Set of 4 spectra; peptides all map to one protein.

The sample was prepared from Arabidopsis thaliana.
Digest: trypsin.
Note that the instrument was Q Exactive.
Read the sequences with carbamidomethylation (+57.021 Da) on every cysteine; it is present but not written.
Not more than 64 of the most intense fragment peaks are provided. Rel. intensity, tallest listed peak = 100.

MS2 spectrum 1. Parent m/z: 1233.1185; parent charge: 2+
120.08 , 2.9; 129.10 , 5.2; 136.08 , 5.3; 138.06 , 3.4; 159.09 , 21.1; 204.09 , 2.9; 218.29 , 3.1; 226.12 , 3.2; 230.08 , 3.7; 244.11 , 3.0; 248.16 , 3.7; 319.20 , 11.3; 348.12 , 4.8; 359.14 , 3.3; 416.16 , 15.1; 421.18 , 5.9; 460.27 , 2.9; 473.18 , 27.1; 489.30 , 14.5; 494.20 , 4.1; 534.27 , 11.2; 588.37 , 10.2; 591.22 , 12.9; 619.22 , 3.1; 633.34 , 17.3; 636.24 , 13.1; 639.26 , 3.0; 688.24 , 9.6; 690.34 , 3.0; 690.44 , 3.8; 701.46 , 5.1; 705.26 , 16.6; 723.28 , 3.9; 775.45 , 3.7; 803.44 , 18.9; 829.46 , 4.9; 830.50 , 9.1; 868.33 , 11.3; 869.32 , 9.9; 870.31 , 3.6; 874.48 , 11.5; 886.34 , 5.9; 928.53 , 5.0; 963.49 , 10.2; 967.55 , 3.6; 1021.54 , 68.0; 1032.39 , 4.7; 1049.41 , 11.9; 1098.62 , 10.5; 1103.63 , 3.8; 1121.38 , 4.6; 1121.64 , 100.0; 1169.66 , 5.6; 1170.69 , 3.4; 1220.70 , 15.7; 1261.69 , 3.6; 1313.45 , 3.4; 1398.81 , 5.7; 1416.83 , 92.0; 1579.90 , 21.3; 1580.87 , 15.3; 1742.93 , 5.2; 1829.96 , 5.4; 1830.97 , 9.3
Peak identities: 1121.64 = y11 | 1416.83 = y14 | 473.18 = b4 | 1579.90 = y15 | 159.09 = imm W | 705.26 = b6-H2O | 1220.70 = y12 | 416.16 = b3 | 489.30 = y5 | 636.24 = b5 | 1049.41 = b8 | 319.20 = y3 | 868.33 = b7-H2O | 534.27 = int. PGHEI | 588.37 = y6 | 869.32 = b7-NH3 | 1830.97 = y17 13C | 830.50 = y8 | 886.34 = b7 | 421.18 = int. PGHE | 1398.81 = y14-H2O | 1829.96 = y17 | 136.08 = imm Y | 1742.93 = y16 | 129.10 = y1-H2O | 701.46 = y7 | 1032.39 = b8-NH3 | 494.20 = int. WGYS | 723.28 = b6 | 1103.63 = y11-H2O | 248.16 = y2 | 230.08 = b2 | 967.55 = y9 | 359.14 = int. DWG | 619.22 = b5-NH3 | 244.11 = int. WG
Best hit: NDWGYSYYPVVPGHEIVGIATK
Probability correct: 0.99

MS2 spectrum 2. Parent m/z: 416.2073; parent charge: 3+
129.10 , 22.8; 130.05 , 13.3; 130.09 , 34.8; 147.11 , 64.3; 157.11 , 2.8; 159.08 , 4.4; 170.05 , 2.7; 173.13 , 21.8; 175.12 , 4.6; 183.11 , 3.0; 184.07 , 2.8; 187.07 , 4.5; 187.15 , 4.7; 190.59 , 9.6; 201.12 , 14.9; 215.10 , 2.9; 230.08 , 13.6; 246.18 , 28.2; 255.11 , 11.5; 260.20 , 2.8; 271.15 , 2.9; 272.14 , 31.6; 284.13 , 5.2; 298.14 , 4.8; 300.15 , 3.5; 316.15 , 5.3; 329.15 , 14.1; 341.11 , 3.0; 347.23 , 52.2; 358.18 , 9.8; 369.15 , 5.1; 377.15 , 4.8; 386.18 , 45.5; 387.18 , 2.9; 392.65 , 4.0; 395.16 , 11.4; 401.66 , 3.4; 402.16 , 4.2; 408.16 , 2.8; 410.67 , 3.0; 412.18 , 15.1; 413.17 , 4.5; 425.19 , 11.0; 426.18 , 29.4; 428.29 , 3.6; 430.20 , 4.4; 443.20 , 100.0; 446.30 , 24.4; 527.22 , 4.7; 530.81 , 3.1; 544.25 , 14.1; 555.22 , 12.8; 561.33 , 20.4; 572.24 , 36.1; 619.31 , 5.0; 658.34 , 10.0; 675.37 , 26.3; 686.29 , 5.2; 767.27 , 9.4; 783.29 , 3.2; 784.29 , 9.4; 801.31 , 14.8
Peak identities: 443.20 = b4 | 147.11 = y1 | 347.23 = y3 | 386.18 = b3 | 572.24 = b5 | 130.09 = y1-NH3 | 272.14 = b2 | 426.18 = b4-NH3 | 246.18 = y2 | 675.37 = y6 | 446.30 = y4 | 129.10 = y1-H2O | 173.13 = int. VT-CO | 561.33 = y5 | 201.12 = int. VT | 801.31 = b7 | 544.25 = a5 | 329.15 = int. NDV | 230.08 = int. DN | 555.22 = b5-NH3 | 255.11 = b2-NH3 | 425.19 = b4-H2O | 658.34 = y6-NH3 | 358.18 = a3 | 784.29 = b7-NH3 | 316.15 = int. DVT | 686.29 = b6 | 369.15 = b3-NH3 | 298.14 = int. DVT-H2O | 187.07 = int. GE | 430.20 = int. NDVT | 159.08 = int. GE-CO | 428.29 = y4-H2O | 183.11 = int. VT-H2O | 215.10 = int. DV
Best hit: RDNGENDVTVK
Probability correct: 0.99

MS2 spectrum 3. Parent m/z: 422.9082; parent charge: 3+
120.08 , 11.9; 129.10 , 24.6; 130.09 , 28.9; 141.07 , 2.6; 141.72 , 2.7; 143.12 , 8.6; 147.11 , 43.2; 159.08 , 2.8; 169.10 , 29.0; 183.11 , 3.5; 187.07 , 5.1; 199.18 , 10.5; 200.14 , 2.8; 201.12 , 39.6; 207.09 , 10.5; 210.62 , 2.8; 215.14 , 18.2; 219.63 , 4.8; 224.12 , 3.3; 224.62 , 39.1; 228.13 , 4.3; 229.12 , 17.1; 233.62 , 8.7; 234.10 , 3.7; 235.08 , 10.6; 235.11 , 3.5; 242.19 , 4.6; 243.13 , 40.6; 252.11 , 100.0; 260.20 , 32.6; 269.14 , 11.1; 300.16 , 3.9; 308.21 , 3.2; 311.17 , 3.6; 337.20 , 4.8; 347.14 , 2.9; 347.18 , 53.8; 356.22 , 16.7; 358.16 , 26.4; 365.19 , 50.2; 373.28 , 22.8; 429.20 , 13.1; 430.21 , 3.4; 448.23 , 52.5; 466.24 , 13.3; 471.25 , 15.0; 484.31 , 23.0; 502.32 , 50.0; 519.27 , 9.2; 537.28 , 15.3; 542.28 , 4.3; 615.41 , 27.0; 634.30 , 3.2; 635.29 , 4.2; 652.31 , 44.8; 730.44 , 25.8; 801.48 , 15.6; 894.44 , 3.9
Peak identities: 252.11 = b2 | 347.18 = b3-H2O | 448.23 = b4-H2O | 365.19 = b3 | 502.32 = y4 | 652.31 = b6 | 147.11 = y1 | 243.13 = int. IE | 201.12 = int. DI-CO | 224.62 = b4-H2O 2+ | 260.20 = y2 | 130.09 = y1-NH3 | 615.41 = y5 | 358.16 = int. DIE | 730.44 = y6 | 129.10 = y1-H2O | 484.31 = y4-H2O | 373.28 = y3 | 215.14 = int. IT | 229.12 = int. DI | 356.22 = int. IEL | 801.48 = y7 | 537.28 = b5 | 471.25 = int. DIEL | 466.24 = b4 | 429.20 = int. ADIE | 235.08 = b2-NH3 | 519.27 = b5-H2O | 233.62 = b4 2+ | 187.07 = int. AD | 337.20 = a3 | 242.19 = y2-H2O | 228.13 = int. NI | 894.44 = b8 | 300.16 = int. ADI | 234.10 = b2-H2O | 224.12 = a2 | 308.21 = y5 2+ | 634.30 = b6-H2O | 200.14 = int. NI-CO | 159.08 = int. AD-CO
Best hit: HNITADIELIK
Probability correct: 0.99

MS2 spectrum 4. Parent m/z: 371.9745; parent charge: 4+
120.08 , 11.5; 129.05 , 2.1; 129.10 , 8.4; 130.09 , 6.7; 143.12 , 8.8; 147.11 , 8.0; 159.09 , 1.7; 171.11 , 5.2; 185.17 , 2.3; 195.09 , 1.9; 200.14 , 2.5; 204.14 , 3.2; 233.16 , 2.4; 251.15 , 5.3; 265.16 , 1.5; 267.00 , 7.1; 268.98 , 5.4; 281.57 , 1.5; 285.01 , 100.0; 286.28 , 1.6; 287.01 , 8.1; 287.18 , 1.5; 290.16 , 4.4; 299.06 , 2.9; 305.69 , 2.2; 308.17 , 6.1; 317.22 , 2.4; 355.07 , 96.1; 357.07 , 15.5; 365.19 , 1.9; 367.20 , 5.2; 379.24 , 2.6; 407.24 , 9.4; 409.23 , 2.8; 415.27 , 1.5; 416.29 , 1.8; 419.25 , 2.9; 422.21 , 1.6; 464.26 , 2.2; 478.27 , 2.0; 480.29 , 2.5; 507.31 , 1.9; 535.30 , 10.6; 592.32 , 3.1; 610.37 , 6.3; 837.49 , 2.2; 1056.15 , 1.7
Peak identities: 535.30 = b6 | 407.24 = b4 | 129.10 = y1-H2O | 147.11 = y1 | 130.09 = y1-NH3 | 610.37 = y6 | 308.17 = b3 | 251.15 = b2 | 290.16 = b3-H2O | 419.25 = y9 2+ | 379.24 = a4 | 317.22 = y3 | 837.49 = y9 | 305.69 = y6 2+ | 478.27 = b5 | 507.31 = a6 | 416.29 = y4
Best hit: HLGVAGLGGLGHVAVK
Probability correct: 0.99

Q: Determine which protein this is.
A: Probable cinnamyl alcohol dehydrogenase 9 (CAD9, P42734).

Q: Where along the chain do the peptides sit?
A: RDNGENDVTVK (33-43), NDWGYSYYPVVPGHEIVGIATK (59-80), HLGVAGLGGLGHVAVK (186-201), HNITADIELIK (319-329).

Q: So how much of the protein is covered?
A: Sequence coverage is 17% (60 of 360 residues).